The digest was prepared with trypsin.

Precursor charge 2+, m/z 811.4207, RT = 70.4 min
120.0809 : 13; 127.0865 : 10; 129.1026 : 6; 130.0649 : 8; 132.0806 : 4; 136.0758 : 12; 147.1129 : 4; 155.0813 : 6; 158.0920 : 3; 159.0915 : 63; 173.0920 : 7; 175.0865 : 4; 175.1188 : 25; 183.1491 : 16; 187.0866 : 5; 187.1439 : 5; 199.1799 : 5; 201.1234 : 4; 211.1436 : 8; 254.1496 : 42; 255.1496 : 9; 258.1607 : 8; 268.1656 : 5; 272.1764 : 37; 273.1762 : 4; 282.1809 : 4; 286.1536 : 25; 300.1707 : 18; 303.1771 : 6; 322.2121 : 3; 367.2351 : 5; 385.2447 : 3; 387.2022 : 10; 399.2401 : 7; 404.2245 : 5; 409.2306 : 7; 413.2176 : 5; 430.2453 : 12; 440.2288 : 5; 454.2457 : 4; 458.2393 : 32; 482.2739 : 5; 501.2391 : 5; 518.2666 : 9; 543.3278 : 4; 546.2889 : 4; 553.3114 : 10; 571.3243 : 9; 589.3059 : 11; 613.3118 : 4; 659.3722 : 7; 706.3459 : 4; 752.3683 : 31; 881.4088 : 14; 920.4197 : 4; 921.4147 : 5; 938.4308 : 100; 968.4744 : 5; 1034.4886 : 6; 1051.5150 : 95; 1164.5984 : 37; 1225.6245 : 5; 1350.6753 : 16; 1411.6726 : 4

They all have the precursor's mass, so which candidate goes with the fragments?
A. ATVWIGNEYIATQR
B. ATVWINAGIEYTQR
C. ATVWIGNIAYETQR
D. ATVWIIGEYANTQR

Best fit: D

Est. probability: 0.99
Fragment annotation:
y8: 938.43
y9: 1051.52
immonium W: 159.09
b3-H2O: 254.15
internal WI-CO: 272.18
y10: 1164.60
b4: 458.24
y6: 752.37
y2-NH3: 286.15
y1: 175.12
internal WI: 300.17
y11: 1350.68
y7: 881.41
a4: 430.25
immonium Y: 136.08
y5: 589.31
y3-NH3: 387.20
b5-H2O: 553.31
y4: 518.27
b5: 571.32
b2: 173.09
internal VWI: 399.24
y2: 303.18
y9-NH3: 1034.49
b2-H2O: 155.08
y4-NH3: 501.24
b4-H2O: 440.23
y3: 404.22
y8-H2O iso1: 921.41
y8-H2O: 920.42
a5: 543.33
internal TV: 201.12
y1-NH3: 158.09